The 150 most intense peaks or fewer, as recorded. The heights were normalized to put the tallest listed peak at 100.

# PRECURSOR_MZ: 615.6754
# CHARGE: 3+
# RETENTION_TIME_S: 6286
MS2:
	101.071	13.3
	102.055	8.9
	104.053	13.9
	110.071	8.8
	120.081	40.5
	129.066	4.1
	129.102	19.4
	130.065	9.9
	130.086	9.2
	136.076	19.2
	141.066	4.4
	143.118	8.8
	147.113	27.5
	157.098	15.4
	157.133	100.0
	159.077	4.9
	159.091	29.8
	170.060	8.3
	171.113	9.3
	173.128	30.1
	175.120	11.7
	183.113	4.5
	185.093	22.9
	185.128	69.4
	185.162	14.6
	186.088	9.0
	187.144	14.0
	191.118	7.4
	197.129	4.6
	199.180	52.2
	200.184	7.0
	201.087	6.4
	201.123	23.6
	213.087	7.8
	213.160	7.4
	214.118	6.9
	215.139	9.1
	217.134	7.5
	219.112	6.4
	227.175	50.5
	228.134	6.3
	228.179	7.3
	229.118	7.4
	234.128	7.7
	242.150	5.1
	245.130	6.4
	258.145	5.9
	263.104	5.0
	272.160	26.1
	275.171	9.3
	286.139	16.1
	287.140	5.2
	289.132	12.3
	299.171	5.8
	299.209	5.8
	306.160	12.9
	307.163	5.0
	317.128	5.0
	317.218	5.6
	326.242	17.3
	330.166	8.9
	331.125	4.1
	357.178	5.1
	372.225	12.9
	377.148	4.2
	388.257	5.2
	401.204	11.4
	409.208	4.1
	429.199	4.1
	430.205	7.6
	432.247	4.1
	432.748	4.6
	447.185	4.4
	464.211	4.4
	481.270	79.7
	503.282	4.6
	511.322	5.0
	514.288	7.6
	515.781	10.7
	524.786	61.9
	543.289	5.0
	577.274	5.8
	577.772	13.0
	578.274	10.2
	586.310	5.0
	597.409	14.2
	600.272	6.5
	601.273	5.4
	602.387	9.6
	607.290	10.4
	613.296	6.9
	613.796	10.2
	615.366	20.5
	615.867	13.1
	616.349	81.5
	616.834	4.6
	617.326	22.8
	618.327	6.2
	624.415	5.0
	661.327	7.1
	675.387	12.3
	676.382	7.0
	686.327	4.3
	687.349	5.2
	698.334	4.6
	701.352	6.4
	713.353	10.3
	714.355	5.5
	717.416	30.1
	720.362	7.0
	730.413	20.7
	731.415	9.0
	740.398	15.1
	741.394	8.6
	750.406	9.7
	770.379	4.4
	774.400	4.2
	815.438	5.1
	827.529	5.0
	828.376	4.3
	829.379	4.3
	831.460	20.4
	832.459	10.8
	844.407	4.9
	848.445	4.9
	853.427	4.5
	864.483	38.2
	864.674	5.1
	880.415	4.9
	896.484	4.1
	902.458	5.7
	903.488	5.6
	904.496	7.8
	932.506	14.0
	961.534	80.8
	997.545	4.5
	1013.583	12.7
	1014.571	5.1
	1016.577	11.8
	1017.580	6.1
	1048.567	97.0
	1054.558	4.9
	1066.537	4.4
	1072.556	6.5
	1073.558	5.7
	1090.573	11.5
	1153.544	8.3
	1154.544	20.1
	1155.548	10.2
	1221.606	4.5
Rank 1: IIVLGGAMGTTTLNADAVK, probability 0.99
Modifications: none; Chemical formula: C80H141N21O26S; Calculated monoisotopic mass: 1844.0077 Da; Precursor mass error: -1.8 ppm; Intensity explained: 18%; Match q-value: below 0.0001; Protein match: Large ribosomal subunit protein uL10 (rplJ, Q1MIF1); Protein positions: 103-121; Protein's organism: Rhizobium johnstonii; Order taken from the database: L4-A7, G9-T10, A17-V18
Labelled peaks: imm(M) (104.05) | y(1)-H2O (129.10) | y(1)-NH3 (130.09) | y(1) (147.11) | a(2) (199.18) | a(2) isotope (200.18) | b(2) (227.18) | b(2) isotope (228.18) | y(3)-H2O (299.21) | y(3) (317.22) | b(3) (326.24) | y(4) (432.25) | y(5) (503.28) | y(6) (617.33) | y(6) isotope (618.33) | b(7) (624.42) | y(7) (730.41) | y(7) isotope (731.42) | y(8) (831.46) | y(8) isotope (832.46) | y(9) (932.51) | b(11) (1014.57) | y(11)-H2O (1072.56) | y(11)-H2O isotope (1073.56) | y(11) (1090.57) | y(12) (1221.61)

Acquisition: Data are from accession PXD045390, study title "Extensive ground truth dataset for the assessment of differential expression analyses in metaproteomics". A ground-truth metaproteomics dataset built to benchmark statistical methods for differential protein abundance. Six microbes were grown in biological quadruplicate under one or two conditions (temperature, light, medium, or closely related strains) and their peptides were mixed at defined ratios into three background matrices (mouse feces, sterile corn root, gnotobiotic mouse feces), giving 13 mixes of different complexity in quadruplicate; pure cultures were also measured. Protein cleavage by trypsin. Instrument: Orbitrap Exploris 480, HCD.